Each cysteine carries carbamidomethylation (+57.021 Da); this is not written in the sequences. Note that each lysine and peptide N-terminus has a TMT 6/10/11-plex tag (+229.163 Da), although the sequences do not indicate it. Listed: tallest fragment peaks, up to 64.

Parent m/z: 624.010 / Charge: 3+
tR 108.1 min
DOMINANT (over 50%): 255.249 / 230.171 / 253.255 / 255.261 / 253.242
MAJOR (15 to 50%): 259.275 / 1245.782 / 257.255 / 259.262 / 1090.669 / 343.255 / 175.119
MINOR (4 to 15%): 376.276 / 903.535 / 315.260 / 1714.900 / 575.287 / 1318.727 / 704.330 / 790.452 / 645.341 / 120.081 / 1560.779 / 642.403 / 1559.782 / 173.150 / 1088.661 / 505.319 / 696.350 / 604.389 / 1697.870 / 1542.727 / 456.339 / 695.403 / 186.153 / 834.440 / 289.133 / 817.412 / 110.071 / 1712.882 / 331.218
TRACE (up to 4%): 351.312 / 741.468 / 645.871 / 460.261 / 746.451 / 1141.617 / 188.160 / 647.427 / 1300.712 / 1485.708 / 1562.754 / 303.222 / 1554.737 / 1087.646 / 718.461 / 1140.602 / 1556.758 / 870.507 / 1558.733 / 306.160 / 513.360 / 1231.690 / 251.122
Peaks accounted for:
230.171	tag ion
175.119	y1+
575.287	b3+
1318.727	b8+
704.330	b4+
120.081	imm F
696.350	y6+
289.133	y2-NH3+
817.412	b5+
331.218	b1+
460.261	b2+
1300.712	b8-H2O+
303.222	a1+
306.160	y2+
1231.690	b7+
Best candidate: TEDELKGSVFMR 90%
Mods: only the fixed ones | Intensity explained: 19% | Backbone bonds with an ion: 10 of 11 | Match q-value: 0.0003 | Source protein: Vitellogenin domain-containing protein (MGAL_10B068583, A0A8B6DJL7) | Position in protein: 606-617 | Organism: Mytilus galloprovincialis | Neutral mass: 1869.008 Da

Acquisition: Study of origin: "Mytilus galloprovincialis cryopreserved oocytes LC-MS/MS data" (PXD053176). Sample source (organism): Mytilus galloprovincialis. The proteins had been digested by trypsin. Instrument used: LTQ Orbitrap Elite.